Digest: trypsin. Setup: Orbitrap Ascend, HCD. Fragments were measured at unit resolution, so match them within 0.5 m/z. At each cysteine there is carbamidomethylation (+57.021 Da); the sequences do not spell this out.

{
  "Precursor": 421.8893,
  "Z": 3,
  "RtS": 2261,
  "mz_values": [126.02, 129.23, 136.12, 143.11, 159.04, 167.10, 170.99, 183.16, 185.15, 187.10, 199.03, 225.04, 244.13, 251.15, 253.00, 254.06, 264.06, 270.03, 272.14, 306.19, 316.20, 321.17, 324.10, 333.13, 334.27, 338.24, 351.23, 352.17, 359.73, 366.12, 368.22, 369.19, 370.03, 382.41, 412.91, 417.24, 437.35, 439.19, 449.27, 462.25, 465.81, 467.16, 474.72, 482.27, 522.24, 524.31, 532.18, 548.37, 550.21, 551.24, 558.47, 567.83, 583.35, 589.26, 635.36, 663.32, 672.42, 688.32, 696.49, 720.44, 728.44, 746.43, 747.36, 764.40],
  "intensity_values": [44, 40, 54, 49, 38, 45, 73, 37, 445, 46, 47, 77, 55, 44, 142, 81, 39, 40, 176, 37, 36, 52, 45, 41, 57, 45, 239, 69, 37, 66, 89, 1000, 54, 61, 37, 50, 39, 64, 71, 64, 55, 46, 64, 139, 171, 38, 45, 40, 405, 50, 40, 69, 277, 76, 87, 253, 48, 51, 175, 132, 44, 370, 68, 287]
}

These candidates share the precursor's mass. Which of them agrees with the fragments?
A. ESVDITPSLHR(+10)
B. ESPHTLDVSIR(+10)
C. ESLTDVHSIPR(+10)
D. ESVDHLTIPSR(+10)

It's D: ESVDHLTIPSR(+10). b and y ions matched in the spectrum: 8 for A, 4 for B, 6 for C and 12 for D.

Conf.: 99%
Fragment assignments: 185.15 y1 | 272.14 y2 | 369.19 y3 | 482.27 y4 | 583.35 y5 | 696.49 y6 | 417.24 y7++ | 474.72 y8++ | 524.31 y9++ | 567.83 y10++ | 316.20 b3 | 167.10 y1-H2O | 351.23 y3-H2O | 199.03 b2-H2O | 550.21 b5-H2O | 663.32 b6-H2O | 764.40 b7-H2O | 370.03 y3 13C | 551.24 b5-H2O 13C